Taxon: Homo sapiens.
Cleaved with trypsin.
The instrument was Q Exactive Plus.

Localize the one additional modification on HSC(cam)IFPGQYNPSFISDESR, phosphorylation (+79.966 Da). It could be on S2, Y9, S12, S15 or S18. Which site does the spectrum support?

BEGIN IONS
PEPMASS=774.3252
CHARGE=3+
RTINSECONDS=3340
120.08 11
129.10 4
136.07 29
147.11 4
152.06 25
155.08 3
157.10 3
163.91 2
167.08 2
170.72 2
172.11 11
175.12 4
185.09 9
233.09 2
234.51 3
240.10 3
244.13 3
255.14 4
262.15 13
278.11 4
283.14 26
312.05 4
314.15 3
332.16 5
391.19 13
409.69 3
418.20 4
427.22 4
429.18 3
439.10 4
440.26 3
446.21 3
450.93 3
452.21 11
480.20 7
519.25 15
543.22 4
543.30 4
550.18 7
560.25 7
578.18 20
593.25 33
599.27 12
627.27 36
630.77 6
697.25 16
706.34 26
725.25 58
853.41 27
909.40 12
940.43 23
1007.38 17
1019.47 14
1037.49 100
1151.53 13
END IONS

So it is S2: HS(ph)C(cam)IFPGQYNPSFISDESR. Compatible with b4 at 578.18, b5 at 725.25 and b8 at 1007.38: S2. Not compatible: Y9. It is S2, and not S12, that fits b5 at 725.25, y8 at 940.43 and y9 at 1037.49. What is seen for y5 at 593.25, b5 at 725.25 and y9 at 1037.49 fits S2 and does not fit S15.

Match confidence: 0.99
Explained peaks: 120.08 imm. F, 136.07 imm. Y, 155.08 int PG, 157.10 int PS-CO, 167.08 int PS-H2O, 175.12 y1, 185.09 int PS, 262.15 y2, 278.11 int YN, 283.14 int PGQ, 314.15 int PSF-H2O, 332.16 int PSF, 391.19 y3, 418.20 y7-H2O++, 446.21 int PGQY, 480.20 b4-H3PO4, 519.25 y9++, 550.18 a4, 560.25 int PGQYN, 578.18 b4, 593.25 y5, 627.27 b5-H3PO4, 697.25 a5, 706.34 y6, 725.25 b5, 853.41 y7, 909.40 b8-H3PO4, 940.43 y8, 1007.38 b8, 1019.47 y9-H2O, 1037.49 y9, 1151.53 y10